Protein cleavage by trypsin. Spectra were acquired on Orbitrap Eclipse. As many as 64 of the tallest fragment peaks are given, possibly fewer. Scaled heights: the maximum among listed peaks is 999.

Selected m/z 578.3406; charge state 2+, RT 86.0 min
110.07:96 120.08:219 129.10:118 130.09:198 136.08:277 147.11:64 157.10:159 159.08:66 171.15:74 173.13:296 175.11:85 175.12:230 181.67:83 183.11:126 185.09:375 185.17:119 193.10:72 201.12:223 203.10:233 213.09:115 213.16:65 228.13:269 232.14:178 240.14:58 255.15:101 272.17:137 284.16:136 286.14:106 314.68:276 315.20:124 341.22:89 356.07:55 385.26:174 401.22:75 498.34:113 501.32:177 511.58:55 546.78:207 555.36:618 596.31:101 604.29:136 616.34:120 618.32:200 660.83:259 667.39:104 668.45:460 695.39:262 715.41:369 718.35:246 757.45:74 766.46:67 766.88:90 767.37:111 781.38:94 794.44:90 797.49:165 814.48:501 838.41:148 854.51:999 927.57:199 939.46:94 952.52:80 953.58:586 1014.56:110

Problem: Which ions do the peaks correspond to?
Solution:
- a2, 175.11
- y1, 175.12
- b2-H2O, 185.09
- b2, 203.10
- y2-NH3, 255.15
- y2, 272.17
- b3-H2O, 284.16
- internal VGE, 286.14
- y3, 385.26
- y4, 498.34
- y5, 555.36
- y6, 668.45
- y7, 797.49
- y8, 854.51
- y9, 953.58

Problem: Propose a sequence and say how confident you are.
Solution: TTVGEIGILPR
Est. probability: 99%
Looks chimeric with: GAVIVVDNVIR (2+, m/z 577.85): b3 228.13, b4 341.22, y4 501.32, y5 616.34, y6 715.41, y7 814.48, y8 927.57